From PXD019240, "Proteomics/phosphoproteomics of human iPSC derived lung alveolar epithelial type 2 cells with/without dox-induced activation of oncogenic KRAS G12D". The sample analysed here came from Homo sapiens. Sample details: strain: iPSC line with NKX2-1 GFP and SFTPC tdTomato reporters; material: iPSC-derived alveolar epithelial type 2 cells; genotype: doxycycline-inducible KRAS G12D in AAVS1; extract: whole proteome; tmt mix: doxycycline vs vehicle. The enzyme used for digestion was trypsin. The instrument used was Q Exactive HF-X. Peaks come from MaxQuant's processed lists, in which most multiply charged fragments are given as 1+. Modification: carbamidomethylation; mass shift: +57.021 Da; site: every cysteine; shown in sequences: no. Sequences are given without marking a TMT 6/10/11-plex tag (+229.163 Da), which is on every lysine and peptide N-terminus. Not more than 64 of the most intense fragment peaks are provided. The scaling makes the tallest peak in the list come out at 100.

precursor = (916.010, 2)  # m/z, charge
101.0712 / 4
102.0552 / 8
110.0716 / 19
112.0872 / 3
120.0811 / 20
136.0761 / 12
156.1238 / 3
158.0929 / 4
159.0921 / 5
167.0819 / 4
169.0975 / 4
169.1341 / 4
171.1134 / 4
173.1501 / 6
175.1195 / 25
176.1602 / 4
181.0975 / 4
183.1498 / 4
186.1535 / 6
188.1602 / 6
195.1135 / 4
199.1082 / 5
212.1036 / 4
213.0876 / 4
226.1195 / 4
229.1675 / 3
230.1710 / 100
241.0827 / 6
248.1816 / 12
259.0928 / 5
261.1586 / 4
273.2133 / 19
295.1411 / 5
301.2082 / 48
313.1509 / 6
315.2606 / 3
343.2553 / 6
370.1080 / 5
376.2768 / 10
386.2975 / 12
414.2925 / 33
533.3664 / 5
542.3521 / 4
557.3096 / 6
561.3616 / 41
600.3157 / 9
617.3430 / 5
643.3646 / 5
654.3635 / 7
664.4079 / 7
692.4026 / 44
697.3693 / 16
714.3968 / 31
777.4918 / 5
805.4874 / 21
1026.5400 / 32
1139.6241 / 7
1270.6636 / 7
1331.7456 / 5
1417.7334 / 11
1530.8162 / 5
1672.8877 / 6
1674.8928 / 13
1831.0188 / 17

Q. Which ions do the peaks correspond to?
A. 112.0872 [immonium R-17] | 120.0811 [immonium F] | 158.0929 [y(1)-17] | 171.1134 [int(PT-28)] | 175.1195 [y(1)] | 181.0975 [int(PT-18)] | 195.1135 [int(PP)] | 199.1082 [int(PT)] | 212.1036 [int(NP)] | 230.1710 [tag ion] | 261.1586 [int(IF)] | 273.2133 [a(1)] | 295.1411 [int(PTN-18)] | 301.2082 [b(1)] | 313.1509 [int(PTN)] | 386.2975 [a(2)] | 414.2925 [b(2)] | 533.3664 [a(3)] | 561.3616 [b(3)] | 600.3157 [y(5)-17] | 617.3430 [y(5)] | 664.4079 [a(4)] | 692.4026 [b(4)] | 697.3693 [y(6)-17] | 714.3968 [y(6)] | 777.4918 [a(5)] | 805.4874 [b(5)] | 1026.5400 [y(9)] | 1139.6241 [y(10)] | 1270.6636 [y(11)] | 1417.7334 [y(12)] | 1530.8162 [y(13)] | 1831.0188 [prec]

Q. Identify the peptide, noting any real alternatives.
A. AIFMIPTNPPPTFR [0.99]

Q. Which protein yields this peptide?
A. Serine/threonine-protein kinase 3 (STK3, Q13188), residues 229 to 242; number of other genes with the same peptide: 1.

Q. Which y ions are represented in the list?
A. y1, y5, y6, y9, y10, y11, y12 and y13.